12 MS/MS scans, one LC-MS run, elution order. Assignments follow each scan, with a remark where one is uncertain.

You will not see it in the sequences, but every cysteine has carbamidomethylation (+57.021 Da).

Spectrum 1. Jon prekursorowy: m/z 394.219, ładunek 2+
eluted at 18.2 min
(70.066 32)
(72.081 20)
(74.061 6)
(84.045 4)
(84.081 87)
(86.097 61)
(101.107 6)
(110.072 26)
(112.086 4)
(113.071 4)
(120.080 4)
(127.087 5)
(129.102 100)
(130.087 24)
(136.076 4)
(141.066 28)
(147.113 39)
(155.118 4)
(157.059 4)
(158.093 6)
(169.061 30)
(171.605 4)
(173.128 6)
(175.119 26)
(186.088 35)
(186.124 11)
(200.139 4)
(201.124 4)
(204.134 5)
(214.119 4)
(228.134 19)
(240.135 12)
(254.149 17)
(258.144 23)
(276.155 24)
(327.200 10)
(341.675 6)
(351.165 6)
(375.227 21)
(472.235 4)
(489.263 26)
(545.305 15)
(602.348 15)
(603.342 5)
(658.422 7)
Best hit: ANINVEK
Match probability: 0.90
Alternative assignments: n/a
Formula: C33H58N10O12; Taxon: Dreissena polymorpha; Order not shown by the fragments: A1-N2
Labelled peaks: y1 +K = 147.113, y2 +E = 276.155, y3 +V = 375.227, y4 +N = 489.263, y5 +I = 602.348, b2 +AN = 186.088, y1-H2O = 129.102, y1-NH3 = 130.087, y2-H2O = 258.144, y4-NH3 = 472.235, b2-NH3 = 169.061, a2 = 158.093, int(NV-CO) = 186.124, int(NI-CO) = 200.139, int(NV) = 214.119, int(NI) = 228.134, int(INV) = 327.200, immonium V = 72.081, immonium E-H2O = 84.045, immonium K-NH3 = 84.081, immonium L/I = 86.097, immonium K = 101.107

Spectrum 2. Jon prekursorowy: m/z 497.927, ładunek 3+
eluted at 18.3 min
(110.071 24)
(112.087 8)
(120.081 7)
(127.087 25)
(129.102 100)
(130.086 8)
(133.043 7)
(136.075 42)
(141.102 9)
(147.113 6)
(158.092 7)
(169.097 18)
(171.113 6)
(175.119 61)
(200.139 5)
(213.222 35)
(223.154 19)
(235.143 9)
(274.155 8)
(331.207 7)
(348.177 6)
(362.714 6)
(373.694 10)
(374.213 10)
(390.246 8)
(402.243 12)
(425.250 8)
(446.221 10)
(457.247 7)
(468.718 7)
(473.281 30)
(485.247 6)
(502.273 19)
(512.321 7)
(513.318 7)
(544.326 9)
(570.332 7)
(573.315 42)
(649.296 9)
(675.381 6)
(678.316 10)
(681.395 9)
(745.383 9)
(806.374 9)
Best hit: KRYDDQLAQQAR
Match probability: 0.95
Alternative assignments: n/a
Formula: C62H102N22O21; Taxon: Dreissena polymorpha; Order not shown by the fragments: K1-D5, Q10-A11
Labelled peaks: y1 +R = 175.119, y3 +QA = 374.213, y4 +Q = 502.273, y5 +A = 573.315, b5 = 678.316, b6 +Q = 806.374, y1-NH3 = 158.092, y4-NH3 = 485.247, immonium R-NH3 = 112.087, immonium Y = 136.075
Probably co-isolated: NNDKSVCTTAAVGR [z=3] - y3 = 331.207, y4 = 402.243, y5 = 473.281, y7 = 675.381

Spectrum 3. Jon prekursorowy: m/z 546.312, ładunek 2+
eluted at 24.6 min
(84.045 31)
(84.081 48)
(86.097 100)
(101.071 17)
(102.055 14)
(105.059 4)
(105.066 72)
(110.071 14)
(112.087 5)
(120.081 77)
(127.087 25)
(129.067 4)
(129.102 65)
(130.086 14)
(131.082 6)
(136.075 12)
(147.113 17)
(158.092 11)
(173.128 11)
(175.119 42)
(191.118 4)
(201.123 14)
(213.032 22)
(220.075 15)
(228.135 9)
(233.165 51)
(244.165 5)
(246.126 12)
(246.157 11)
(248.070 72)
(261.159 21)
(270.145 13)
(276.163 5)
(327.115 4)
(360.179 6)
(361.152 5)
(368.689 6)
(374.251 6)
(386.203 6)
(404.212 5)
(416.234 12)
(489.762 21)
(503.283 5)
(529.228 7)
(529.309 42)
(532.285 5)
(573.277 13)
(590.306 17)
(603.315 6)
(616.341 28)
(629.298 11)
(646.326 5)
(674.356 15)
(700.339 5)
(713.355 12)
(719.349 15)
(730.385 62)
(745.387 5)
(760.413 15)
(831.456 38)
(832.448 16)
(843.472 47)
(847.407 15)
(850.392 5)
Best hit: LFAEKVQEK
Match probability: 0.70
Alternative assignments: n/a
Labelled peaks: y1 +K = 147.113, y3 +QE = 404.212, y4 +V = 503.283, y6 +EK = 760.413, y7 +A = 831.456, y7++ = 416.234, y8++ +F = 489.762, b2 +LF = 261.159, y1-H2O = 129.102, y1-NH3 = 130.086, y3-H2O = 386.203, a2 = 233.165, immonium E-H2O = 84.045, immonium K-NH3 = 84.081, immonium L/I = 86.097, immonium Q = 101.071, immonium E = 102.055, immonium F = 120.081

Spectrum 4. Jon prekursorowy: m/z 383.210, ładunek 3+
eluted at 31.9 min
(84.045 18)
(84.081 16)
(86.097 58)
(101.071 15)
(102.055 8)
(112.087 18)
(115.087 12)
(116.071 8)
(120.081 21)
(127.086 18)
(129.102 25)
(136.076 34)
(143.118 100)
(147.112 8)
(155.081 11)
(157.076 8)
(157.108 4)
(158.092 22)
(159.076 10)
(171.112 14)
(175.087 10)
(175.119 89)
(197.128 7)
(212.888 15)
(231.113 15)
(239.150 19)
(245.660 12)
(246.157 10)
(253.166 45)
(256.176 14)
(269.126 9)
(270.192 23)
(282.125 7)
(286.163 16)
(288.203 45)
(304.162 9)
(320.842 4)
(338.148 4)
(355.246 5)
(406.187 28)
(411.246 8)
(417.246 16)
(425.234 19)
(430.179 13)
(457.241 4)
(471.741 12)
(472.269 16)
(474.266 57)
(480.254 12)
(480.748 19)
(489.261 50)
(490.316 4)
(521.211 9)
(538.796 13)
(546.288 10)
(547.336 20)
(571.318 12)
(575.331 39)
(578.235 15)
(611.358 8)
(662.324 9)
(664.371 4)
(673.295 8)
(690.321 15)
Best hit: AVQFREEIR
Match probability: 0.95
Alternative assignments: n/a
Formula: C50H82N16O15; Taxon: Dreissena polymorpha; Order not shown by the fragments: F4-R5
Labelled peaks: y1 +R = 175.119, y2 +I = 288.203, y3 +E = 417.246, y4 +E = 546.288, y6++ +FR = 425.234, y7++ +Q = 489.261, y8++ +V = 538.796, b2 +AV = 171.112, y1-H2O = 157.108, y1-NH3 = 158.092, y2-H2O = 270.192, y7-H2O++ = 480.254, y7-NH3++ = 480.748, a2 = 143.118, immonium E-H2O = 84.045, immonium L/I = 86.097, immonium Q = 101.071, immonium E = 102.055, immonium R-NH3 = 112.087, immonium F = 120.081
Probably co-isolated: VRVYGPGLER [z=3] - b2 = 256.176, y2 = 304.162, b3 = 355.246, y4 = 474.266, y5 = 571.318, b5 = 575.331

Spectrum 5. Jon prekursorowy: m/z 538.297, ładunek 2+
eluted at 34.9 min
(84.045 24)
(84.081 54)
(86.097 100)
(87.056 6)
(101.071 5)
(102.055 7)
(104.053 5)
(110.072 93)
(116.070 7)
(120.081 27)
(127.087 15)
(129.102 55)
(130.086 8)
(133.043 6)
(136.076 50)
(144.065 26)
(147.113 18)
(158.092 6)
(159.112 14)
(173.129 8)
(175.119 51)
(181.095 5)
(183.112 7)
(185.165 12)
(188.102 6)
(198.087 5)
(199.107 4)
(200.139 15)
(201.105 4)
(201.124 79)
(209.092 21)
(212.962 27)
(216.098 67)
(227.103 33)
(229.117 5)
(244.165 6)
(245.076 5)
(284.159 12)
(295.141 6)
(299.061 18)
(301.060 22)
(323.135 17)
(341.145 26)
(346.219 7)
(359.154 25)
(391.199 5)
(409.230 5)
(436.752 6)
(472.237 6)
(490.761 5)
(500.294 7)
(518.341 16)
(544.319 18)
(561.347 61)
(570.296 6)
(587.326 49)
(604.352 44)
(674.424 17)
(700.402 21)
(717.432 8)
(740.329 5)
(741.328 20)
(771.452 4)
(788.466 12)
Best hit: no peptide assigned

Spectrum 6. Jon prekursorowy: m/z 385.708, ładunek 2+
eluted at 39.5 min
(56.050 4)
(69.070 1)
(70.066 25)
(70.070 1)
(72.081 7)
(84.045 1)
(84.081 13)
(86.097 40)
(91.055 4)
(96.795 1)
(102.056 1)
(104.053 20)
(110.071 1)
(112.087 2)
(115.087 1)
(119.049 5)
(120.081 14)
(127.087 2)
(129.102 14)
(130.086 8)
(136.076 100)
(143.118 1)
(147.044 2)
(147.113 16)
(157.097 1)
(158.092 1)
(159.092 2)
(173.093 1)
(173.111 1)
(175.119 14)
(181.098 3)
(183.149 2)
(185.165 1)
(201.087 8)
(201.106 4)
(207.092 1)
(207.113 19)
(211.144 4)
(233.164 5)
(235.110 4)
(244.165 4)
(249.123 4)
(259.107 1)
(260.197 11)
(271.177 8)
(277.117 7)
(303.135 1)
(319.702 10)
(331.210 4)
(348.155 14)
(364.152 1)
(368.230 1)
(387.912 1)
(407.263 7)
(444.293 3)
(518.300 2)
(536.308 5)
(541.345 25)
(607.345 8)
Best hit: not identified

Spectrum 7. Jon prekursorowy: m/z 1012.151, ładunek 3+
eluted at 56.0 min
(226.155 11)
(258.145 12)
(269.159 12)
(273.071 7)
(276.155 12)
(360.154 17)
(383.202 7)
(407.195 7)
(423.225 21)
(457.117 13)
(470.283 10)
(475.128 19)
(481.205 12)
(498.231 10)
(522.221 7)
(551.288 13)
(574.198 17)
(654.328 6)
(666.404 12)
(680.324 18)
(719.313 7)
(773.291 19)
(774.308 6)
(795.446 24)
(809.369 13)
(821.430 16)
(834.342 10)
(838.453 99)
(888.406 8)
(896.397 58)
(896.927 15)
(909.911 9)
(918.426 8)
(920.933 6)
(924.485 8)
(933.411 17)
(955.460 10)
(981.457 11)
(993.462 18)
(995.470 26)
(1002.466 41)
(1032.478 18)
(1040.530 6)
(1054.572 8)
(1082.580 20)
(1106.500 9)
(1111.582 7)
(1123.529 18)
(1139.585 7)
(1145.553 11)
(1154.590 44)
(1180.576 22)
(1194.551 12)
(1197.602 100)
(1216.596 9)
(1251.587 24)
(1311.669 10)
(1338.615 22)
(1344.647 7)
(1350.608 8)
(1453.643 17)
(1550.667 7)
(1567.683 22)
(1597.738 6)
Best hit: unassigned

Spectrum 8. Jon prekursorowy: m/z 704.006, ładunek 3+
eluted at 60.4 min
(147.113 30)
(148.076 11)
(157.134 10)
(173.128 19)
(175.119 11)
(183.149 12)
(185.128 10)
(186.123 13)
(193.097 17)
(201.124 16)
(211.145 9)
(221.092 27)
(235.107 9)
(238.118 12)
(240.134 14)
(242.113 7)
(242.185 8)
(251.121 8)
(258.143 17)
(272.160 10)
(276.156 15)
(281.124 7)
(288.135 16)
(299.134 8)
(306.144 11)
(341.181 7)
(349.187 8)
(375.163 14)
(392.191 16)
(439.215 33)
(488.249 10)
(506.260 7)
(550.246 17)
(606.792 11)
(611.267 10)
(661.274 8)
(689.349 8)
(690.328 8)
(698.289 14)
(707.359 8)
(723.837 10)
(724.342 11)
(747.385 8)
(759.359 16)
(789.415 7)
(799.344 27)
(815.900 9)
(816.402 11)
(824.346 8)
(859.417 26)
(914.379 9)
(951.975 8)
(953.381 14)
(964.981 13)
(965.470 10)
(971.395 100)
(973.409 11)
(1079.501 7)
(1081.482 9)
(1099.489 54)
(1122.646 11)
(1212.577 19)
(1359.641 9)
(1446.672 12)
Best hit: unidentified

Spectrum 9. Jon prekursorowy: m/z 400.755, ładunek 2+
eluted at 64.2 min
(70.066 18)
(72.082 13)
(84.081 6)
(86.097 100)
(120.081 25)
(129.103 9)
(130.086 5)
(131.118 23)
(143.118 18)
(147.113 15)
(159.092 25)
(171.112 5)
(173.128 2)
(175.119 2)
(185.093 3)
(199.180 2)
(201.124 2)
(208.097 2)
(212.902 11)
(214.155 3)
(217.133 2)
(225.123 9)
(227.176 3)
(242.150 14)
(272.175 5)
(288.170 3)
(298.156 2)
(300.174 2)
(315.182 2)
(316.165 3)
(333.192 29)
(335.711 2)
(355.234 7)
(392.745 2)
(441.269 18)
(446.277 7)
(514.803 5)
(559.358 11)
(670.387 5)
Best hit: AGILIWK
Match probability: 0.35
Alternative assignments: AGLLLWK, probability 0.35
Mass alone cannot separate the I and L versions.
Labelled peaks, taking the likeliest candidate: y1 +K = 147.113, y2 +W = 333.192, y3 +I = 446.277, y4 +L = 559.358, b3 +AGI = 242.150, b4 +L = 355.234, y1-H2O = 129.103, y1-NH3 = 130.086, y2-H2O = 315.182, y2-NH3 = 316.165, a3 = 214.155, int(GI-CO) = 143.118, int(GI) = 171.112, int(IL-CO) = 199.180, int(IL) = 227.176, immonium K-NH3 = 84.081, immonium L/I = 86.097, immonium W = 159.092

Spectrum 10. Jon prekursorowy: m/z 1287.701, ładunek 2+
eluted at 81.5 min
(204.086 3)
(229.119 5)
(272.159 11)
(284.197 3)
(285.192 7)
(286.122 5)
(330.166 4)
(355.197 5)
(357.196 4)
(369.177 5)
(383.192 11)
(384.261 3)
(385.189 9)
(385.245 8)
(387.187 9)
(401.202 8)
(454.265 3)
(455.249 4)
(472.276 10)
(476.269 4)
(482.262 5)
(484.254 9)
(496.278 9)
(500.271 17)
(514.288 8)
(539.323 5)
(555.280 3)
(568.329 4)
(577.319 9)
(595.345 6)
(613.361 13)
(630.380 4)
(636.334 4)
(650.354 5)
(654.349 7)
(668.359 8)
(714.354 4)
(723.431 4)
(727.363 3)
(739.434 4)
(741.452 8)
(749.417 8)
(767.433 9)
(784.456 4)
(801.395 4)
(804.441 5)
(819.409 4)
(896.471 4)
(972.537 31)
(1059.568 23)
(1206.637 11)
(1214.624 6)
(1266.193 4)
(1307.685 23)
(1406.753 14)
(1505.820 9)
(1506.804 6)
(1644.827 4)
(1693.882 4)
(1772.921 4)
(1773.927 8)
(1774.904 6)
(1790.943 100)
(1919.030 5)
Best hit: no reliable match

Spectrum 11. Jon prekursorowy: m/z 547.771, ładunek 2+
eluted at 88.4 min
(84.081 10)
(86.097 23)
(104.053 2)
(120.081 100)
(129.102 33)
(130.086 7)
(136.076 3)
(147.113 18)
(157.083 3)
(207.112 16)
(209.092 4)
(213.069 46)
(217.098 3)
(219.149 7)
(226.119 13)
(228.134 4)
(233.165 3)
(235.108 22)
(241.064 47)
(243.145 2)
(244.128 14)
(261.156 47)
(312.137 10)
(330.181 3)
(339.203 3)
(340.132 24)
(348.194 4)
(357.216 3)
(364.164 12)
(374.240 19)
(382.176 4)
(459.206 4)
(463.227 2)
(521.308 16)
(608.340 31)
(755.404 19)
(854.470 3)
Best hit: unidentified

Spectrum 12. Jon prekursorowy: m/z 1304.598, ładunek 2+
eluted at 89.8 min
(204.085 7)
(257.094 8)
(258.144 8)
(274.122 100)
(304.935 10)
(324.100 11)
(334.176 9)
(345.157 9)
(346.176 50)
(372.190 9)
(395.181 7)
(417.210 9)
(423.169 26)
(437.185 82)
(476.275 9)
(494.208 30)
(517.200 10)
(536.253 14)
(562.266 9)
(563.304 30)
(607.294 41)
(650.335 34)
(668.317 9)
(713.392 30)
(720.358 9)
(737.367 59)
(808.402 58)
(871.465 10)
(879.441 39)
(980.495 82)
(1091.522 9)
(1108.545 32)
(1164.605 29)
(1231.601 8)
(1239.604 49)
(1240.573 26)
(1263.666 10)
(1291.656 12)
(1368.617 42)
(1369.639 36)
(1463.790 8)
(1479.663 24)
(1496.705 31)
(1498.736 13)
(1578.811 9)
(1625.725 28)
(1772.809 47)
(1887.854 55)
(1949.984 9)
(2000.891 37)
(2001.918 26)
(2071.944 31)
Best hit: no confident match
A peptide near this m/z would explain some peaks: LCYVALDFEQEMQTAASSSSLEK [z=2] - b2 = 274.122, b3 = 437.185, y4 = 476.275, b4 = 536.253, y5 = 563.304, b5 = 607.294, y6 = 650.335, y7 = 737.367, y8 = 808.402, y9 = 879.441, y10 = 980.495, y11 = 1108.545, b11 = 1368.617, y15 = 1625.725, y16 = 1772.809, y19 = 2071.944

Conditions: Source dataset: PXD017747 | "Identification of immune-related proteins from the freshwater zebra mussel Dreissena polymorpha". The analysed material came from Dreissena polymorpha. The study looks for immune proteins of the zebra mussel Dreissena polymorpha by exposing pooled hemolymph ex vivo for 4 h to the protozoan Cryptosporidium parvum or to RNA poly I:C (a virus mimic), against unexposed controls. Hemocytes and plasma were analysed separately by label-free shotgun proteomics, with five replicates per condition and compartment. The enzyme used for digestion was trypsin. The instrument used was Q Exactive HF.